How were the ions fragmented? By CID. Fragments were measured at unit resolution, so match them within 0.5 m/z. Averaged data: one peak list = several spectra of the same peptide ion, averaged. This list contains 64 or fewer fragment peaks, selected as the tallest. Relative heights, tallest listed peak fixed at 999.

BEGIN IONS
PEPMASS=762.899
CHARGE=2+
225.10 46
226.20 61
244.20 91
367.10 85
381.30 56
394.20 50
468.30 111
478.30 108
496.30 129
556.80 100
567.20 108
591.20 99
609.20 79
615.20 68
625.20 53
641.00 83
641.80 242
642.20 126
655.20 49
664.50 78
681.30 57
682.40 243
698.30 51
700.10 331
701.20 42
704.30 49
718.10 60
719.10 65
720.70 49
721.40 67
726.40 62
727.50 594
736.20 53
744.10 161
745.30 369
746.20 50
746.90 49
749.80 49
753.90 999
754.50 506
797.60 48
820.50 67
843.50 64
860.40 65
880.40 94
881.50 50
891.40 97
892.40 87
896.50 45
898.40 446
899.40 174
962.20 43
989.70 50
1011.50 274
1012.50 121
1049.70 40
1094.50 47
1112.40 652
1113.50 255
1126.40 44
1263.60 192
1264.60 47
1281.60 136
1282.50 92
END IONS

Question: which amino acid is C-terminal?
Lysine [K].

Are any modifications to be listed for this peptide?
No.

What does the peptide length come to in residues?
Residues: 14.

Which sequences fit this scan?
#1 ELGITLESDVSHPK: 99%

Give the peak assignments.
244.20 [y2], 381.30 [y3], 468.30 [y4], 567.20 [y5], 682.40 [y6], 898.40 [y8], 1011.50 [y9], 1112.40 [y10], 556.80 [y10++], 642.20 [y12++], 698.30 [y13++], 843.50 [b8], 1281.60 [b12], 880.40 [y8-H2O], 1094.50 [y10-H2O], 225.10 [b2-H2O], 496.30 [b5-H2O], 609.20 [b6-H2O], 1126.40 [b11-H2O], 1263.60 [b12-H2O], 753.90 [precursor-H2O++], 899.40 [y8 isotope], 1012.50 [y9 isotope], 1113.50 [y10 isotope]

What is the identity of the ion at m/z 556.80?
The ion at m/z 556.80 is y10++, corresponding to the last 10 residues (TLESDVSHPK), charge 2+.